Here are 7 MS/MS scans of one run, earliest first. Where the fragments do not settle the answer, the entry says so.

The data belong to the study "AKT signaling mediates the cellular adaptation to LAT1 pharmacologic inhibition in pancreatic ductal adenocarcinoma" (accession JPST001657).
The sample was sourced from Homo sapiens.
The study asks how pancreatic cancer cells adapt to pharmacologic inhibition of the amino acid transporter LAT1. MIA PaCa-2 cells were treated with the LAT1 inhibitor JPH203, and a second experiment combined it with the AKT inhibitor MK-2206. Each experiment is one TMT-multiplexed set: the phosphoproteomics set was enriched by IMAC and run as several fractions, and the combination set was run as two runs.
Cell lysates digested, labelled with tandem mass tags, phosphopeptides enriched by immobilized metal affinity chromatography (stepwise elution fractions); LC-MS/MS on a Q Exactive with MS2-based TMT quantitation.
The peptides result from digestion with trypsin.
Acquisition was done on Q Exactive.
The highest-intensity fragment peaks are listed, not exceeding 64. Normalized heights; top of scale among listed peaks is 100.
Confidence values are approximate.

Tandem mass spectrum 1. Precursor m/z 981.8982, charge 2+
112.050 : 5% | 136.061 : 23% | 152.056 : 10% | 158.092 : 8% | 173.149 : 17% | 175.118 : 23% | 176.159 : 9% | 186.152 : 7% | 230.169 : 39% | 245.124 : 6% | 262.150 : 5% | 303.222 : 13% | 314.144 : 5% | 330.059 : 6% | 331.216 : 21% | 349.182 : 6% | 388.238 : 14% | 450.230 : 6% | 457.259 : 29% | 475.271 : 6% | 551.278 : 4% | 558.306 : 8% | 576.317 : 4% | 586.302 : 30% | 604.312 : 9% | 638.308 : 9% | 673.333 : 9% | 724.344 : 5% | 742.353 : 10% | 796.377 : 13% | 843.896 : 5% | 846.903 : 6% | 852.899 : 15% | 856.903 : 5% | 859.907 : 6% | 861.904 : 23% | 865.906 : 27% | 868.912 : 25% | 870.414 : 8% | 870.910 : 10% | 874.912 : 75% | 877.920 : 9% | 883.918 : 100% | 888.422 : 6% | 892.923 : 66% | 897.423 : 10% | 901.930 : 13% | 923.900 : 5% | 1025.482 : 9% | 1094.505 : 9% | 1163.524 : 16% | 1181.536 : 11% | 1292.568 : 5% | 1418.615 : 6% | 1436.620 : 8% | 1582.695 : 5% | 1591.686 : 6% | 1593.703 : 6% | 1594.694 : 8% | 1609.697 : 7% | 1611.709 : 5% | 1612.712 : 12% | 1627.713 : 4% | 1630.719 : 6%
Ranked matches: {"[TMT6plex]-TGSES[Phospho]S[Phospho]QTGTSTTSSR": "good, 85%", "[TMT6plex]-TGS[Phospho]ESS[Phospho]QTGTSTTSSR": "speculative, 10%"}
The doubt is over which residue is modified.
PTMs: a TMT 6/10/11-plex tag on the N-terminus, phosphorylation on S5 and phosphorylation on S6
From protein: Eukaryotic translation initiation factor 4B (EIF4B, P23588)
Location: 420-435
Labelled peaks under the best match: tag ion (230.17), b4-H2O (586.30), b3-H2O (457.26), y1 (175.12), b1 (331.22), b2 (388.24), y8 (796.38), a1 (303.22), y9 (897.42), b4 (604.31), y11-H3PO4 (1094.51), y6 (638.31), b5-H3PO4 (673.33), y10 (1025.48), y1-NH3 (158.09), b3 (475.27), y3 (349.18), y2-NH3 (245.12), y4 (450.23), y2 (262.15), y5 (551.28), a4 (576.32)

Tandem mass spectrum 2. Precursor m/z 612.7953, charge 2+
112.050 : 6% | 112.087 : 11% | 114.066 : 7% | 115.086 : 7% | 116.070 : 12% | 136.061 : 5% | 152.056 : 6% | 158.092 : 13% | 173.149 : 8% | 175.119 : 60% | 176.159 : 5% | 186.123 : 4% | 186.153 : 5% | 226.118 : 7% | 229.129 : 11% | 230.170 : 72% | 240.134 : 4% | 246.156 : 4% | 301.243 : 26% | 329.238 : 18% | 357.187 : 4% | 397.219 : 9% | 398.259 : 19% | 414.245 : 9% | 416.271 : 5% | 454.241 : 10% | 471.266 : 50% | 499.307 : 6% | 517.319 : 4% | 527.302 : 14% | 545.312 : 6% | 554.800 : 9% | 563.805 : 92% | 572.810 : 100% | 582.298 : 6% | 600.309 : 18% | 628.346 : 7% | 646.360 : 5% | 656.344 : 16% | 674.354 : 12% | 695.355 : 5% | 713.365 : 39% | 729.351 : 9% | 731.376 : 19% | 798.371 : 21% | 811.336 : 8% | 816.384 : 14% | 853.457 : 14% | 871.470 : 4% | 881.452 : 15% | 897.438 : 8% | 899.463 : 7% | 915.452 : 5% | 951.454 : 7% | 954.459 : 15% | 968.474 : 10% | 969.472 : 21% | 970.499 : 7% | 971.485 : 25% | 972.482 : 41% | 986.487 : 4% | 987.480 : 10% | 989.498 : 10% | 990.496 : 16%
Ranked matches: {"[TMT6plex]-VS[Phospho]EEGPAAR": "firm, 99%"}
PTMs: a TMT 6/10/11-plex tag on the N-terminus and phosphorylation on S2
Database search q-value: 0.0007
From protein: Protein scribble homolog (SCRIB, Q14160)
Location: 763-771
Labelled peaks: precursor-H3PO4 2+ (563.81), tag ion (230.17), y1 (175.12), y5 (471.27), b5-H3PO4 (713.37), a1 (301.24), y8-H3PO4 (798.37), b2-H3PO4 (398.26), b1 (329.24), y6 (600.31), b4-H3PO4 (656.34), b7-H3PO4 (881.45), b3-H3PO4 (527.30), y1-NH3 (158.09), y2-NH3 (229.13), imm R-NH3 (112.09), y5-NH3 (454.24), y4 (414.25), y4-NH3 (397.22), y7 (729.35), b5 (811.34), GPA internal (226.12), y6-H2O (582.30), PAA internal (240.13), y2 (246.16)

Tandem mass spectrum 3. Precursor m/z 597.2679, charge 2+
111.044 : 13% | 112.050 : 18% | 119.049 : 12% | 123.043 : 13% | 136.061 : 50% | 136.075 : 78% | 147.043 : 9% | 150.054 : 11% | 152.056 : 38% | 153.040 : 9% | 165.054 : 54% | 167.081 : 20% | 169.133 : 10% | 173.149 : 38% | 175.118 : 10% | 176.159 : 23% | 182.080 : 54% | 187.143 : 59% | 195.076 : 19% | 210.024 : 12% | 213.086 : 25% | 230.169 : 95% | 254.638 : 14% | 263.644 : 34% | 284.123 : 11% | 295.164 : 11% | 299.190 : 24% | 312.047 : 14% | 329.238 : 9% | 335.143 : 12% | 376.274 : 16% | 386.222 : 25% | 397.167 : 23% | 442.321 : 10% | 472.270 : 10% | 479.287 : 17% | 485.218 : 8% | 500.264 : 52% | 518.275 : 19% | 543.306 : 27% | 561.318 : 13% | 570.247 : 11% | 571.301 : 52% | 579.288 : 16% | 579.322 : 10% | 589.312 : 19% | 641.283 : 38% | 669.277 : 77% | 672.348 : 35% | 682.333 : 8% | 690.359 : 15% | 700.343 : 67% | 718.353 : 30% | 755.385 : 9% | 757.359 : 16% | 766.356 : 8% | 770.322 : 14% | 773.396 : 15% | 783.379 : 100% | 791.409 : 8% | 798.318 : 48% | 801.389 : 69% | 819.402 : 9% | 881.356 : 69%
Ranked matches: {"[TMT6plex]-S[Phospho]SNAETLY": "good, 90%", "[TMT6plex]-SS[Phospho]NAETLY": "speculative, 5%"}
The doubt is over which residue is modified.
PTMs: a TMT 6/10/11-plex tag on the N-terminus and phosphorylation on S1
From protein: Proteasome activator complex subunit 3 (PSME3, P61289)
Location: 247-254
Labelled peaks under the best match: tag ion (230.17), imm Y (136.08), b4 (669.28), b6-H3PO4 (801.39), b6-H2O (881.36), b5-H3PO4 (700.34), y1 (182.08), b4-H3PO4 (571.30), b3-H3PO4 (500.26), b5 (798.32), a4 (641.28), b2-H3PO4 (386.22), b1 (397.17), a5 (770.32), y2 (295.16), a3 (570.25)

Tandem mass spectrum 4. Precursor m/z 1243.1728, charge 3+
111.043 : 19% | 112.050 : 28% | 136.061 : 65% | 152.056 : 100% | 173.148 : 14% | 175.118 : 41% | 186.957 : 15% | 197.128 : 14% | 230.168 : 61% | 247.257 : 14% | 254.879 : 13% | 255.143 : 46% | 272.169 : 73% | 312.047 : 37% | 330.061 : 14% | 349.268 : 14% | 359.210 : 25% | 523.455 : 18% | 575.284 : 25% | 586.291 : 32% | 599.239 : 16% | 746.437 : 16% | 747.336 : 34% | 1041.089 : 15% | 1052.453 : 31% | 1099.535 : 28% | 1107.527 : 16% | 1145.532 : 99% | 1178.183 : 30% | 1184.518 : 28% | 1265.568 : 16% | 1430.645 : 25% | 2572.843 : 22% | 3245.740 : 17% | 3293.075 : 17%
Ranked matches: {"[TMT6plex]-ESES[Phospho]ALMEDRDESEVSDEGGS[Phospho]PISSEGQEPR": "tentative, 40%", "[TMT6plex]-ESES[Phospho]ALMEDRDESEVS[Phospho]DEGGSPISSEGQEPR": "speculative, 5%", "[TMT6plex]-ESES[Phospho]ALMEDRDES[Phospho]EVSDEGGSPISSEGQEPR": "speculative, 5%"}
The doubt is over which residue is modified.
Labelled peaks under the best match: y2 (272.17), tag ion (230.17), y2-NH3 (255.14), y1 (175.12), y5 (586.29), y10 (1099.54), b1 (359.21), b3 (575.28)

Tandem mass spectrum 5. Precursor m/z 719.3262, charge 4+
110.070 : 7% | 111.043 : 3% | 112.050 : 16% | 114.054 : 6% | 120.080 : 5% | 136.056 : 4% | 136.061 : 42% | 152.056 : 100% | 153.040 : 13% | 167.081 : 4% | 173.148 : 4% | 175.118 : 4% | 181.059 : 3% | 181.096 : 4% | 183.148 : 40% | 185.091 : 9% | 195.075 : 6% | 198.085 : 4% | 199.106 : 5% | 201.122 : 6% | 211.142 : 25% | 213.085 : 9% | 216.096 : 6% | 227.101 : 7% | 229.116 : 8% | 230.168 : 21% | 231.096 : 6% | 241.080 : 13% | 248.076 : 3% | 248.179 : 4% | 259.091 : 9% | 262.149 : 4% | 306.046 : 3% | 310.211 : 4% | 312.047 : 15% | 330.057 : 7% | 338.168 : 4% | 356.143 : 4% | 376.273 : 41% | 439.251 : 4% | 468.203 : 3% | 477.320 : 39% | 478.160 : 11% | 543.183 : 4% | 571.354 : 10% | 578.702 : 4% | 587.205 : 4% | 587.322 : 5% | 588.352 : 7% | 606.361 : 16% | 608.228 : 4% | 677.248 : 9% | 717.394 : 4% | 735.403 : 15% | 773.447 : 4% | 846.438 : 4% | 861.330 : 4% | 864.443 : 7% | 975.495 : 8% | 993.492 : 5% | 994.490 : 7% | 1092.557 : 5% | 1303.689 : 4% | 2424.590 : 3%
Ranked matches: {"[Acetyl]-AAPEEHDS[Phospho]PTEASQPIVEEEETK[TMT6plex]": "fair, 80%", "[Acetyl]-AAPEEHDSPTEAS[Phospho]QPIVEEEETK[TMT6plex]": "speculative, 5%"}
The doubt is over which residue is modified.
From protein: Probable ATP-dependent RNA helicase DDX47 (DDX47, Q9H0S4)
Location: 2-24
Labelled peaks under the best match: y1 (376.27), y2 (477.32), tag ion (230.17), y3 (606.36), y4 (735.40), b2 (185.09), y3-H2O (588.35), imm H (110.07), y5 (864.44), b1 (114.05), y6 (993.49), y7 (1092.56), PEE internal (356.14), y4-H2O (717.39), b8-H3PO4 (861.33), PIV internal (310.21), b2-H2O (167.08), y5-H2O (846.44), PEEHD internal (608.23), PIVE internal (439.25)

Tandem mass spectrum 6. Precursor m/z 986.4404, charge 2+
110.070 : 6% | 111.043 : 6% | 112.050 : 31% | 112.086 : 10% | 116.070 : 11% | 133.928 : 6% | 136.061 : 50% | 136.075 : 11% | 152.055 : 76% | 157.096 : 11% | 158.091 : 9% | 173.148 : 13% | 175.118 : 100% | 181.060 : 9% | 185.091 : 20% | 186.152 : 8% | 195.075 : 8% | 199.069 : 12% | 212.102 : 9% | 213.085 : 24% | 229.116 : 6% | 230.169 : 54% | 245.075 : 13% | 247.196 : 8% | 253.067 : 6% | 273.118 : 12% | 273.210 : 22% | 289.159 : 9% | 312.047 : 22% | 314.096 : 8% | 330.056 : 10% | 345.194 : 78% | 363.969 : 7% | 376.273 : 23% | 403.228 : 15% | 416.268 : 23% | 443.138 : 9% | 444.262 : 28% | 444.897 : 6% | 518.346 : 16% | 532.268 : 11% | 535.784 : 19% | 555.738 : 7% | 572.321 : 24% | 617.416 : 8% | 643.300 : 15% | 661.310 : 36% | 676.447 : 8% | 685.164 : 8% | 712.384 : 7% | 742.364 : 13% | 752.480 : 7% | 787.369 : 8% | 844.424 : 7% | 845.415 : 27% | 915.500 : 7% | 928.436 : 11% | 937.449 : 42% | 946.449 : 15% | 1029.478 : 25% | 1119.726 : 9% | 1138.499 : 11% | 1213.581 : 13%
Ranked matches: {"[TMT6plex]-DVQGTDAS[Phospho]LDEELDR": "firm, 98%"}
PTMs: a TMT 6/10/11-plex tag on the N-terminus and phosphorylation on S8
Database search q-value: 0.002
From protein: Stomatin-like protein 2, mitochondrial (STOML2, Q9UJZ1)
Location: 338-352
Labelled peaks: y1 (175.12), b1 (345.19), tag ion (230.17), precursor-H3PO4 2+ (937.45), y5 (661.31), b2 (444.26), b6 (845.42), y9-H3PO4 (1029.48), b3 (572.32), a2 (416.27), y5-H2O (643.30), y3 (403.23), DE internal (245.08), b10-H3PO4 (1213.58), y2-NH3 (273.12), y4 (532.27), imm R-NH3 (112.09), y1-NH3 (158.09), b5-H2O (712.38), LD internal (229.12)

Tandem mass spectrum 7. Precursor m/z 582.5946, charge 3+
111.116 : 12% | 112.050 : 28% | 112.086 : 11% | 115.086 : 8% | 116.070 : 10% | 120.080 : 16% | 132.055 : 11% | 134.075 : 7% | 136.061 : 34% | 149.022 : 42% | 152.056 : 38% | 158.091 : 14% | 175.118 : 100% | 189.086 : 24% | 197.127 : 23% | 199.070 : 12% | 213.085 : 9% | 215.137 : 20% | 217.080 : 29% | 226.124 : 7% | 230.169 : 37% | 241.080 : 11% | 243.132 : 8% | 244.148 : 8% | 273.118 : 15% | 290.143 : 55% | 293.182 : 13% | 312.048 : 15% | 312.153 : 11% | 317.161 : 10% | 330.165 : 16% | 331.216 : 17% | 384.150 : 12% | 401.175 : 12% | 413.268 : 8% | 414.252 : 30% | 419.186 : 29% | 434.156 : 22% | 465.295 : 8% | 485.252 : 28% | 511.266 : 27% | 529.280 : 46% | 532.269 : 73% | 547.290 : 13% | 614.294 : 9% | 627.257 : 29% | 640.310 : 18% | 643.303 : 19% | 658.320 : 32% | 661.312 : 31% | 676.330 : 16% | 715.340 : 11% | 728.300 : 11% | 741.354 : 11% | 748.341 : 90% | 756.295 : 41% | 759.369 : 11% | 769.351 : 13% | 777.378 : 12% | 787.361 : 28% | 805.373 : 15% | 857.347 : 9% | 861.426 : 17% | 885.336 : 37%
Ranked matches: {"[TMT6plex]-TT[Phospho]DEELSELEDR": "firm, 98%"}
PTMs: a TMT 6/10/11-plex tag on the N-terminus and phosphorylation on T2
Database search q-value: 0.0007
From protein: Melanophilin (MLPH, Q9BV36)
Location: 457-468
Labelled peaks: y1 (175.12), y6 (748.34), y4 (532.27), y2 (290.14), b3-H3PO4 (529.28), b4 (756.30), tag ion (230.17), b5 (885.34), b4-H3PO4 (658.32), y5 (661.31), b2-H3PO4 (414.25), SE internal (217.08), b3 (627.26), y3 (419.19), b5-H3PO4 (787.36), SE-CO internal (189.09), EL-CO internal (215.14), y5-H2O (643.30), y7 (861.43), b1 (331.22), ELS internal (330.17), y2-NH3 (273.12), y1-NH3 (158.09), y3-H2O (401.18), SE-H2O internal (199.07), imm R-NH3 (112.09), ELS-H2O internal (312.15), a4 (728.30), a5 (857.35), EL internal (243.13)